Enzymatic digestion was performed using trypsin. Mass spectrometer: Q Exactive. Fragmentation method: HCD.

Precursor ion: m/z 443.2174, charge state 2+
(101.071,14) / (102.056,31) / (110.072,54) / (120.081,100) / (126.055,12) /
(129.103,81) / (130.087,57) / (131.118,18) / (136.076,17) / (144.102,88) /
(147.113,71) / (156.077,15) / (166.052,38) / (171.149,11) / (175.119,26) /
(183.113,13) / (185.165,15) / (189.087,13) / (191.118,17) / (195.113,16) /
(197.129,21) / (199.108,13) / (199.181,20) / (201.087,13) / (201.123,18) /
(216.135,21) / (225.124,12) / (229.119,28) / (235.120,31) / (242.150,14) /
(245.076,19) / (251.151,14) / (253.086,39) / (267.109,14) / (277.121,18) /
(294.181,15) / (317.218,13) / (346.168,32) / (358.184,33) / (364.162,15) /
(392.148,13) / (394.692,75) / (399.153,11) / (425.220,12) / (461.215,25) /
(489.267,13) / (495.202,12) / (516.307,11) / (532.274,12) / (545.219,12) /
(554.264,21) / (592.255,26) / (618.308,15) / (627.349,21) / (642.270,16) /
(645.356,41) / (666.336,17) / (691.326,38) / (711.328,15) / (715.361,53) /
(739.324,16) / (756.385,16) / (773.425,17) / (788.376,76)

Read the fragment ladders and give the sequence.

At charge 2+, a precursor m/z of 443.2174 gives a neutral mass of 884.420 Da.

y series (read from the C-terminus; start 19.018, water plus a proton):
y1 147.113: +128.095 = K
y2 294.181: +147.068 = F
y3 425.220: +131.039 = M
y4 554.264: +129.044 = E
y5 691.326: +137.062 = H
y6 788.376: +97.050 = P
Whole peptide (MH+) minus the last y ion: 97.05 = P

b series | from N-terminus | start H+ (1.007):
b2 195.113: +194.106 = tentatively P + P
b4 461.215: +266.102 = a gap consistent with E + H
b5 592.255: +131.040 = M
b6 739.324: +147.069 = F
Beyond the last b ion, up to the whole peptide (MH+, less water): 128.09 = K

The spectrum matches PPHEMFK, whose calculated mass is 884.421 Da.

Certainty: confident, 99%
Fragment ions: 102.056 -> immonium E; 110.072 -> immonium H; 120.081 -> immonium F; 129.103 -> y1-H2O; 130.087 -> y1-NH3; 147.113 -> y1; 195.113 -> b2; 294.181 -> y2; 346.168 -> y5²⁺; 364.162 -> internal PHE; 394.692 -> y6²⁺; 425.220 -> y3; 461.215 -> b4; 495.202 -> internal PHEM; 545.219 -> internal HEMF; 554.264 -> y4; 592.255 -> b5; 642.270 -> internal PHEMF; 691.326 -> y5; 711.328 -> a6; 739.324 -> b6; 788.376 -> y6